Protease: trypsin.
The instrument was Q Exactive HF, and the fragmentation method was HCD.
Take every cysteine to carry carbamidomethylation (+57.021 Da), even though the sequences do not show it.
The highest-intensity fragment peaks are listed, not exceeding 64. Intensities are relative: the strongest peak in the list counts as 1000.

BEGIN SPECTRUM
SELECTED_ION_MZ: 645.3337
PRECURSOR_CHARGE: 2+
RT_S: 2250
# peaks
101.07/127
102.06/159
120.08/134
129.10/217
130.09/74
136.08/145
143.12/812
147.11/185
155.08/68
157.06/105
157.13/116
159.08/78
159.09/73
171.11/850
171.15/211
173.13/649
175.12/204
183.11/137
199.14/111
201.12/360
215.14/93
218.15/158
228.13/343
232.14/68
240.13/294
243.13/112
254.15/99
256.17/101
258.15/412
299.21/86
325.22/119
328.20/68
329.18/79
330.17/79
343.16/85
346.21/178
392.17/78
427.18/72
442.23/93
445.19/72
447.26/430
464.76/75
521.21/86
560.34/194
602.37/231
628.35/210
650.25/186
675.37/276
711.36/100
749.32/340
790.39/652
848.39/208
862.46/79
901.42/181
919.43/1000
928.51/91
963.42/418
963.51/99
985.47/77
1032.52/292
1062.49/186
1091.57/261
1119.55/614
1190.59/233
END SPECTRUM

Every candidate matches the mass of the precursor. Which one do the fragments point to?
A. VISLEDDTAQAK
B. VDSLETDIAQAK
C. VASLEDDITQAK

The answer is C. The number of matched b and y ions is 4 for A, 4 for B and 13 for C.

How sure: confident, 99%
Identified fragments: {"y8": 919.43, "b2": 171.11, "a2": 143.12, "y7": 790.39, "y10": 1119.55, "y4": 447.26, "b3": 258.15, "y2-NH3": 201.12, "b3-H2O": 240.13, "y9": 1032.52, "y6": 675.37, "y11": 1190.59, "y1-H2O": 129.10, "y5": 560.34, "y1": 147.11, "y8-H2O": 901.42, "y3": 346.21, "imm E": 102.06, "y2": 218.15, "imm Q": 101.07, "int LE": 243.13, "int IT": 215.14, "int SLE": 330.17, "y3-NH3": 329.18, "int AS": 159.08, "y1-NH3": 130.09, "int SLED": 445.19, "y3-H2O": 328.20}